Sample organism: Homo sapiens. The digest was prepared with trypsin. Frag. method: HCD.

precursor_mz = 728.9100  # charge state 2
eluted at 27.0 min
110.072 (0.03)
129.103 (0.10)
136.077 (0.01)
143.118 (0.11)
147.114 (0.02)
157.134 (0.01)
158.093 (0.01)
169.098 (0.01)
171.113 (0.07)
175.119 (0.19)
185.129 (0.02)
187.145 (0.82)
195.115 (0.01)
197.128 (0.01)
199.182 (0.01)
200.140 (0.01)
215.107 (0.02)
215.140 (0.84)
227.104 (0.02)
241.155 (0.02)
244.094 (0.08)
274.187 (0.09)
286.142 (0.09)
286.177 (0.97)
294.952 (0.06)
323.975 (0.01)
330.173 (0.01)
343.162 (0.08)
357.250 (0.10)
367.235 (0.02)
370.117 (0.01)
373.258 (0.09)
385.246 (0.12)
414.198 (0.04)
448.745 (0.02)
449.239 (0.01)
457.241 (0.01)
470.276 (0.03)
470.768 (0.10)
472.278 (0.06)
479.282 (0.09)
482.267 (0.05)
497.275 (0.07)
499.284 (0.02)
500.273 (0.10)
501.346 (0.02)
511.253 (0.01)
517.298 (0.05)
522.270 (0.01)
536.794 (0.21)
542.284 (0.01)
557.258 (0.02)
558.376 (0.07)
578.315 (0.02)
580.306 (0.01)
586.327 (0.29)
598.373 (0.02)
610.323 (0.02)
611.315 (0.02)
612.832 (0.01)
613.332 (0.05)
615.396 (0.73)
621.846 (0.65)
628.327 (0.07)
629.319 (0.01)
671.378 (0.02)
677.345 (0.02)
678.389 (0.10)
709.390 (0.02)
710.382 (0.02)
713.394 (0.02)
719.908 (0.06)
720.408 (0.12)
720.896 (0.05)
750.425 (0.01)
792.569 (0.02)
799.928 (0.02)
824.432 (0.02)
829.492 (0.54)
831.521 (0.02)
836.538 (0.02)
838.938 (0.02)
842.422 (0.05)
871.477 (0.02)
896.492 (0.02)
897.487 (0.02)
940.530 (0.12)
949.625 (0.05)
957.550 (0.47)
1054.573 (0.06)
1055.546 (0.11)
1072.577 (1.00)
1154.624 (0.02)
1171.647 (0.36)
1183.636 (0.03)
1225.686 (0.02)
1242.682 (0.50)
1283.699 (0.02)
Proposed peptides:
- TLAVDQVN(deam)GGKVVR: very high, 99%
Modified residues: deamidation on N8
Elemental formula: C62H109N19O21
Calculated monoisotopic mass: 1455.8045 Da
Cleavages seen: 11 of 13
Organism: Homo sapiens
Residues whose order the peaks leave open: V7-N8, G10-K11
Annotated peaks: y(10) = 1072.58 | b(3) = 286.18 | b(2) = 215.14 | a(2) = 187.15 | y(6) = 615.40 | y(12)^2+ = 621.85 | y(8) = 829.49 | y(12) = 1242.68 | y(9) = 957.55 | y(11) = 1171.65 | y(11)^2+ = 586.33 | y(10)^2+ = 536.79 | y(1) = 175.12 | b(4) = 385.25 | y(9)-17 = 940.53 | y(10)-17 = 1055.55 | int. AV-28 = 143.12 | y(9)-17^2+ = 470.77 | y(13)^2+ = 678.39 | a(4) = 357.25 | b(5) = 500.27 | int. AVD = 286.14 | y(2) = 274.19 | y(3) = 373.26 | y(9)^2+ = 479.28 | int. VDQ = 343.16 | int. DQ = 244.09 | b(6) = 628.33 | int. AV = 171.11 | y(5) = 558.38 | parent-18^2+ = 719.91 | a(5) = 472.28 | y(10)-18 = 1054.57 | y(12)-17^2+ = 613.33 | b(8) = 842.42 | b(5)-18 = 482.27 | int. AVDQ = 414.20 | b(12) = 1183.64 | y(6)-17 = 598.37 | y(7)-17 = 713.39 | y(11)-17 = 1154.62 | b(7)-18 = 709.39 | b(6)-18 = 610.32 | int. LA = 185.13 | b(4)-18 = 367.24 | y(1)-17 = 158.09 | b(2)-18 = 197.13 | int. LA-28 = 157.13